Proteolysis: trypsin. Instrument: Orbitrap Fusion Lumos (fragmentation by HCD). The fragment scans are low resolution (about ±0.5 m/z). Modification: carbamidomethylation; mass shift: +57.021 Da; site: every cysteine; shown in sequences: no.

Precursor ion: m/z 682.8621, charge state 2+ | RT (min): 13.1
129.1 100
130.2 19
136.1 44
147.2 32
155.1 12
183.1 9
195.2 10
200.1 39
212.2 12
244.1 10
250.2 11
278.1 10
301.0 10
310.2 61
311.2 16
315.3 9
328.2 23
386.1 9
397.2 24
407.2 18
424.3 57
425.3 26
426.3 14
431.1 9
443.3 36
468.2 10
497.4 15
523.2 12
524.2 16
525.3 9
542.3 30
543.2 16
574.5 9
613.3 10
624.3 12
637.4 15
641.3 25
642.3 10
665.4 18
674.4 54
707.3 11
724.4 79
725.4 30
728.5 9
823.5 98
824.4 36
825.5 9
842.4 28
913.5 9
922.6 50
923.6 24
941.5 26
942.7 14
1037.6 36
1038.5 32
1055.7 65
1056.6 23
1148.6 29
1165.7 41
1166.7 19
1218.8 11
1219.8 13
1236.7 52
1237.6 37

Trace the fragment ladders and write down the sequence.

Precursor m/z 682.8621 at 2+ works out to 1363.710 Da neutral mass.

Take water plus a proton (19.018) as the start and read the y series from the C-terminus:
y1 147.2: +128.2 = K/Q
y2 310.2: +163.0 = Y
y3 424.3: +114.1 = N
y4 523.2: +98.9 = V
y5 637.4: +114.2 = N
y6 724.4: +87.0 = S
y7 823.5: +99.1 = V
y8 922.6: +99.1 = V
y9 1037.6: +115.0 = D
y10 1165.7: +128.1 = K/Q
y11 1236.7: +71.0 = A
What remains between the final y ion and the whole peptide (MH+)? 128.0 = K/Q

Here is the b series, read from the N-terminus and starting from a proton (1.007):
b2 200.1: +199.1 = possibly A + K/Q (order not shown)
b3 328.2: +128.1 = K/Q
b4 443.3: +115.1 = D
b5 542.3: +99.0 = V
b6 641.3: +99.0 = V
b7 728.5: +87.2 = S
b8 842.4: +113.9 = N
b9 941.5: +99.1 = V
b10 1055.7: +114.2 = N
The last b ion falls 291.0 short of MH+ minus water, which corresponds to possibly C(+57.02) + M, or K/Q + Y (order not shown)

The peptide in the match is KAQDVVSNVNYK, at 1363.710 Da by calculation. Telling K from Q takes more than these masses.

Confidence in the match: 99%
Fragment ions:
147.2  y1+ +K
310.2  y2+ +Y
424.3  y3+ +N
523.2  y4+ +V
637.4  y5+ +N
724.4  y6+ +S
823.5  y7+ +V
922.6  y8+ +V
1037.6  y9+ +D
1165.7  y10+ +Q
1236.7  y11+ +A
200.1  b2+ +KA
328.2  b3+ +Q
443.3  b4+ +D
542.3  b5+ +V
641.3  b6+ +V
728.5  b7+ +S
842.4  b8+ +N
941.5  b9+ +V
1055.7  b10+ +N
129.1  y1-H2O+
407.2  y3-NH3+
183.1  b2-NH3+
524.2  b5-H2O+
624.3  b6-NH3+
136.1  imm. Y
642.3  b6+ iso1
725.4  y6+ iso1
824.4  y7+ iso1
923.6  y8+ iso1
942.7  b9+ iso1
1056.6  b10+ iso1
1166.7  y10+ iso1
1237.6  y11+ iso1